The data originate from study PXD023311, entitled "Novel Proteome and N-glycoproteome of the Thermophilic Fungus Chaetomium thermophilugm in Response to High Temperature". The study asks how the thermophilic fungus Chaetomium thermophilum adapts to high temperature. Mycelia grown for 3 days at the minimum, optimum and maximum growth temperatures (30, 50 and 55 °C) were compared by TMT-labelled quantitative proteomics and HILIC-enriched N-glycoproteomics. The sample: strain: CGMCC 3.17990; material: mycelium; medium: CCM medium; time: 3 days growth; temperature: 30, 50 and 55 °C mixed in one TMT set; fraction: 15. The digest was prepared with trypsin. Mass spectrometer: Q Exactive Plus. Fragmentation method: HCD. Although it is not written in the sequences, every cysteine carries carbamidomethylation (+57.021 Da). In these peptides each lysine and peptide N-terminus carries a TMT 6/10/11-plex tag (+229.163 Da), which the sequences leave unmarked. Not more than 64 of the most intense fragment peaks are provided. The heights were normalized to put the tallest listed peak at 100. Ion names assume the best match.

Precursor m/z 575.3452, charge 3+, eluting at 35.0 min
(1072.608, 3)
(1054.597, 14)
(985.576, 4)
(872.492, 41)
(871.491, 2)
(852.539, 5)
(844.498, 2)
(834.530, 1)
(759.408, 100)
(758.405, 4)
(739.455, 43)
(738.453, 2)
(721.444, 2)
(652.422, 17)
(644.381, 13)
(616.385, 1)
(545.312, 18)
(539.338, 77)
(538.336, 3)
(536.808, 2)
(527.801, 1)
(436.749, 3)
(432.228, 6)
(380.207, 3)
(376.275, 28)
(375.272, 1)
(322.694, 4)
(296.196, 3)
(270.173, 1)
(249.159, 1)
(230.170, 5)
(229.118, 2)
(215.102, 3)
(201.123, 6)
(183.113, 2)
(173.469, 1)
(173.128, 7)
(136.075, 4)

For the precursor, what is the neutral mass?
From (m/z − 1.00728) × 3 we get 1723.014 Da.

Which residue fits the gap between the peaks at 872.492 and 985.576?
For a gap of 113.084, the match is leucine or isoleucine (L/I), with residue mass 113.084.

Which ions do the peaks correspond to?
376.275 y1 | 539.338 y2 | 270.173 y2^2 | 652.422 y3 | 739.455 y4 | 852.539 y5 | 432.228 b2 | 545.312 b3 | 644.381 b4 | 759.408 b5 | 872.492 b6 | 985.576 b7 | 1072.608 b8 | 721.444 y4-H2O | 834.530 y5-H2O | 1054.597 b8-H2O | 616.385 a4 | 844.498 a6 | 173.128 internal LS-CO | 183.113 internal LS-H2O | 201.123 internal LS | 215.102 internal VD | 229.118 internal DL | 136.075 Y immonium | 230.170 tag ion

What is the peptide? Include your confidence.
SDLVDLLSLYK (high)

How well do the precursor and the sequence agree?
Expected m/z 575.3464; deviation -2.1 ppm.